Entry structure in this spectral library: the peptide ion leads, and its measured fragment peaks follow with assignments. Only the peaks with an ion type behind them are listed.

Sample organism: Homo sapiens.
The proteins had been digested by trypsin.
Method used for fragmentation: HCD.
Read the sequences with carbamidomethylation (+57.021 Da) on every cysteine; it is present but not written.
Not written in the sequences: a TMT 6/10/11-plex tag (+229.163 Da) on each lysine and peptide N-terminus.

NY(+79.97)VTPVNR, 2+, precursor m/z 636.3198
  112.087 : 17 <immonium R-NH3>
  136.075 : 11 <immonium Y>
  158.092 : 11 <y1-NH3+>
  175.118 : 100 <y1+>
  216.042 : 20 <immonium Y(ph)>
  230.170 : 68 <cleaved tag>
  272.135 : 18 <y2-NH3+>
  289.161 : 29 <y2+>
  311.170 : 14 <internal PVN>
  468.256 : 18 <y4-NH3+>
  485.282 : 43 <y4+>
  586.329 : 13 <y5+>
  587.242 : 27 <b2+>
  587.331 : 39 <precursor-H3PO4++>
  627.314 : 23 <precursor-H2O++>
  627.805 : 40 <precursor-NH3++>
  658.315 : 11 <a3+>
  686.310 : 29 <b3+>
  769.346 : 52 <b4-H2O+>
  787.356 : 47 <b4+>
Chance of being right: 0.99

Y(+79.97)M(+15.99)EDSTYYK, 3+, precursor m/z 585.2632
  102.055 : 4 <immonium E>
  136.075 : 100 <immonium Y>
  216.041 : 5 <immonium Y(ph)>
  230.169 : 27 <cleaved tag>
  376.274 : 60 <y1+>
  445.204 : 7 <a1+>
  473.198 : 17 <b1+>
  539.337 : 86 <y2+>
  556.236 : 4 <b2-CH4SO+>
  620.233 : 10 <b2+>
  685.277 : 6 <b3-CH4SO+>
  702.400 : 26 <y3+>
  749.276 : 7 <b3+>
  800.304 : 21 <b4-CH4SO+>
  803.447 : 5 <y4+>
  864.302 : 19 <b4+>
  933.323 : 7 <b5-H2O+>
  1034.370 : 8 <b6-H2O+>
Chance of being right: 0.99